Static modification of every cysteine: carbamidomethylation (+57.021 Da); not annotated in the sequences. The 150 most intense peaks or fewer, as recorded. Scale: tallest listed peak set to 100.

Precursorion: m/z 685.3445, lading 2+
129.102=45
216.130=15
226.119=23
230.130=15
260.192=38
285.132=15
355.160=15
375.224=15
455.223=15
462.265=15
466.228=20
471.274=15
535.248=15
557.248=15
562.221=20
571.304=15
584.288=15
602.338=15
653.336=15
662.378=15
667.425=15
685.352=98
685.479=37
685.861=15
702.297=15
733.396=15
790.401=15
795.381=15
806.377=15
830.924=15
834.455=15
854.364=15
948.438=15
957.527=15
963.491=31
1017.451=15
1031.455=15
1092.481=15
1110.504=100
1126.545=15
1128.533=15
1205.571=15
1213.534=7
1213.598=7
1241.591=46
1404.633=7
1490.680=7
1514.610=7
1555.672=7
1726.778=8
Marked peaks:
ion	m/z
y2 +IK	260.192
y3 +D	375.224
y4 +S	462.265
y6 +SL	662.378
y7 +A	733.396
y8 +T	834.455
y9 +E	963.491
y10 +Y	1126.545
y11 +D	1241.591
b10	1110.504
y1-H2O	129.102
b2-H2O	226.119
b10-H2O	1092.481
b11-H2O	1205.571
a2	216.130
Best candidate: KDYETASLSDIK (very high, 99%)
Elemental formula: C59H96N14O23
Calculated mass: 1368.6773 Da
Mass error: -2.1 ppm
Cleavages seen: 9 of 11
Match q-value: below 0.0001

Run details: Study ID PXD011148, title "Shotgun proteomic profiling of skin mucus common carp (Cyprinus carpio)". The sample under study is from Cyprinus carpio. Sample details: material: skin mucus; treatment: Ichthyophthirius multifiliis exposure by cohabitation; time: 1 day post-exposure; group: exposed 1 day. Peptides were produced with trypsin as the protease. Data were collected on TripleTOF 5600.